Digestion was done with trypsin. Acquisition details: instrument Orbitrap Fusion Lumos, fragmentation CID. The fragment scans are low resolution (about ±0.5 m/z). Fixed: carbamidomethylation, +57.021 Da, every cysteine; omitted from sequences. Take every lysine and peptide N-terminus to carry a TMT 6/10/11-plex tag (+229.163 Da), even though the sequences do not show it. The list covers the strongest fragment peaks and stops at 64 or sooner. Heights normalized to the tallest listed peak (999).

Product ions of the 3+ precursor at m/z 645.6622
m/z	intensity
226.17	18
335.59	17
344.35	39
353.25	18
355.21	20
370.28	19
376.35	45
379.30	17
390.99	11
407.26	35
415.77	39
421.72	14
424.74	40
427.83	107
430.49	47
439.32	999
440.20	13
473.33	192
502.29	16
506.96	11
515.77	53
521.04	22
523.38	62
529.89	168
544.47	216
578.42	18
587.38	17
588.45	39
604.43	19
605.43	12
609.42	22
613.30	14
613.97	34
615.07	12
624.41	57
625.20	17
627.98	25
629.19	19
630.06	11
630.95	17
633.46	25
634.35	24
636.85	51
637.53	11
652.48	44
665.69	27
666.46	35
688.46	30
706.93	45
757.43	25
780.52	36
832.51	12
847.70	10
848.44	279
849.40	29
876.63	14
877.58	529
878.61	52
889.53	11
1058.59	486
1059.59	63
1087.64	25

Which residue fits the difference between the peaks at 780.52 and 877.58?
Measured gap 97.06 versus residue mass 97.05: a match to proline (P).

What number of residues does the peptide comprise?
12 amino acid residues.

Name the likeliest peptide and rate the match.
NENTCPLPQEM[Oxidation]K 0.99

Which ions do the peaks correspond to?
[(344.35, "b1"), (376.35, "y1"), (439.32, "y5^2"), (473.33, "b2"), (523.38, "y2"), (529.89, "b7^2"), (544.47, "y7^2"), (624.41, "y8^2"), (633.46, "b9-18^2"), (652.48, "y3"), (688.46, "b4"), (706.93, "b10^2"), (780.52, "y4"), (848.44, "b5"), (849.40, "b5+i"), (877.58, "y5"), (878.61, "y5+i"), (1058.59, "b7"), (1059.59, "b7+i"), (1087.64, "y7")]